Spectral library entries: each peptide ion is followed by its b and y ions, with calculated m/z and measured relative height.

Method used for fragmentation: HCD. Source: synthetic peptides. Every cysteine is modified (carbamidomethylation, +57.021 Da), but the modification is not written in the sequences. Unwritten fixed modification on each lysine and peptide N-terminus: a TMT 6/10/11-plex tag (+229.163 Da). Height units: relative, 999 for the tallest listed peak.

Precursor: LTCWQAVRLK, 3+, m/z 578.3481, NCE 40
323.23; 40 [y3 2+] / 343.25; 500 [b1] / 372.77; 30 [y4 2+] / 376.28; 969 [y1] / 408.29; 80 [y5 2+]
444.30; 380 [b2] / 472.32; 70 [y6 2+] / 489.36; 719 [y2] / 565.36; 70 [y7 2+] / 604.33; 999 [b3]
622.84; 160 [b8 2+] / 645.37; 110 [y8 2+] / 679.38; 30 [b9 2+] / 695.89; 430 [y9 2+] / 744.53; 40 [y4]
815.57; 130 [y5] / 918.47; 260 [b5] / 943.62; 110 [y6] / 989.51; 190 [b6] / 1088.58; 90 [b7]
1129.70; 100 [y7] / 1289.73; 80 [y8] / 1390.78; 80 [y9]

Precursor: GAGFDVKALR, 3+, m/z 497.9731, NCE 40
120.08; 260 [Imm-F] / 175.12; 909 [y1] / 287.19; 130 [b1] / 288.20; 80 [y2] / 358.23; 110 [b2]
359.24; 100 [y3] / 408.29; 829 [y5 2+] / 415.25; 330 [b3] / 465.80; 50 [y6 2+] / 539.33; 40 [y7 2+]
562.32; 190 [b4] / 567.34; 659 [b7 2+] / 567.85; 420 [y8 2+] / 602.86; 350 [b8 2+] / 603.36; 270 [y9 2+]
659.40; 170 [b9 2+] / 677.35; 999 [b5] / 716.50; 30 [y4] / 776.41; 120 [b6] / 815.57; 40 [y5]
930.59; 50 [y6] / 1134.68; 50 [y8]

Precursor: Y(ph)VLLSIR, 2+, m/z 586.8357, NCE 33
175.12; 999 [y1] / 288.20; 200 [y2] / 375.24; 559 [y3] / 473.20; 160 [b1] / 488.32; 120 [y4]
572.27; 150 [b2] / 601.40; 70 [y5] / 685.35; 440 [b3] / 700.47; 90 [y6] / 798.44; 629 [b4]
885.47; 250 [b5]

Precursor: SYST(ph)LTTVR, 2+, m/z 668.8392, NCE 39
175.12; 999 [y1] / 274.19; 100 [y2] / 317.20; 380 [b1] / 375.24; 120 [y3] / 476.28; 100 [y4]
480.27; 280 [b2] / 567.30; 100 [b3] / 589.37; 230 [y5]

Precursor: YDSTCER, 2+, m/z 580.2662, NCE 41
175.12; 440 [y1] / 304.16; 50 [y2] / 508.26; 999 [b2] / 595.29; 240 [b3] / 652.27; 609 [y5]
696.34; 180 [b4] / 767.30; 30 [y6] / 856.37; 50 [b5] / 985.41; 90 [b6]

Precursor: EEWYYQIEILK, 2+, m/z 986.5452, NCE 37
359.21; 529 [b1] / 376.28; 989 [y1] / 488.26; 999 [b2] / 489.36; 539 [y2] / 602.44; 460 [y3]
674.33; 759 [b3] / 731.49; 430 [y4] / 837.40; 799 [b4] / 844.57; 310 [y5] / 1000.46; 460 [b5]
1128.52; 739 [b6] / 1135.69; 320 [y7] / 1241.60; 250 [b7] / 1298.76; 170 [y8] / 1370.65; 470 [b8]
1483.73; 130 [b9]